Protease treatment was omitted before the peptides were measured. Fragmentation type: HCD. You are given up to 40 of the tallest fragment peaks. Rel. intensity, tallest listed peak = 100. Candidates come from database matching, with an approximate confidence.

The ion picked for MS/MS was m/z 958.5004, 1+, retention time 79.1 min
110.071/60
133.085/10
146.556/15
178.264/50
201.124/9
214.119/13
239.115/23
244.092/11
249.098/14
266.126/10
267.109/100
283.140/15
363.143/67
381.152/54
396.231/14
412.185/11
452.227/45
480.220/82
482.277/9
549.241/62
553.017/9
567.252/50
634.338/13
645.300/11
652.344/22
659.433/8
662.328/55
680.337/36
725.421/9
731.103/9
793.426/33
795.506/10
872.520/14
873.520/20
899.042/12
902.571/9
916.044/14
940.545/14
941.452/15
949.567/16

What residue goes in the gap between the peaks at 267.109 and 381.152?
A residue mass of 114.043, that of asparagine (N), matches the observed gap of 114.043.

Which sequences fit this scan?
HENVSILF (high, 99%)

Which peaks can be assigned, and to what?
Imm-H at 110.071 | int. SI at 201.124 | int. NV at 214.119 | a2 at 239.115 | int. EN at 244.092 | b2 at 267.109 | b3 at 381.152 | a4 at 452.227 | b4 at 480.220 | b5-H2O at 549.241 | b5 at 567.252 | a6 at 652.344 | b6-H2O at 662.328 | b6 at 680.337 | b7 at 793.426

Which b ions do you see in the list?
b2, b3, b4, b5, b6 and b7.

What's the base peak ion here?
That peak, m/z 267.109, is b2: the first 2 residues (HE), charge 1+.

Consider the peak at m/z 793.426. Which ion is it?
The peak at m/z 793.426 is the ion b7, which here means the first 7 residues (HENVSIL), charge 1+.

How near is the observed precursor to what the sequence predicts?
theoretical_mz=958.4993; error=+1.2 ppm.